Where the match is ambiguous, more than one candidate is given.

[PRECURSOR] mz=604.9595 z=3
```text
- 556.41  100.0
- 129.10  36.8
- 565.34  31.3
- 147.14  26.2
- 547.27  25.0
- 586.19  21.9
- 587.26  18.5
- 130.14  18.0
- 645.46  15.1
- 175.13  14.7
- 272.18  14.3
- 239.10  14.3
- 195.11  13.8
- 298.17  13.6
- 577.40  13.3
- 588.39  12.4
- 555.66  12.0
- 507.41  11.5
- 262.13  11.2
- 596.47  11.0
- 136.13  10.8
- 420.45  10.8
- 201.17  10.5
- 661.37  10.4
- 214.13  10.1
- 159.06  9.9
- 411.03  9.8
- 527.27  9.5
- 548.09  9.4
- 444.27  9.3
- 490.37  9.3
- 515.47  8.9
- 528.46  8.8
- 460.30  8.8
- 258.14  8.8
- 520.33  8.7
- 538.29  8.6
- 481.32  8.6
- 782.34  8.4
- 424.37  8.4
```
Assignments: none made
Leading candidate: no confident match
Precursor neutral mass: 1811.857 Da

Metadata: Organism(s): Mus musculus. Measured on Orbitrap Fusion Lumos. The fragment scans are low resolution (about ±0.5 m/z).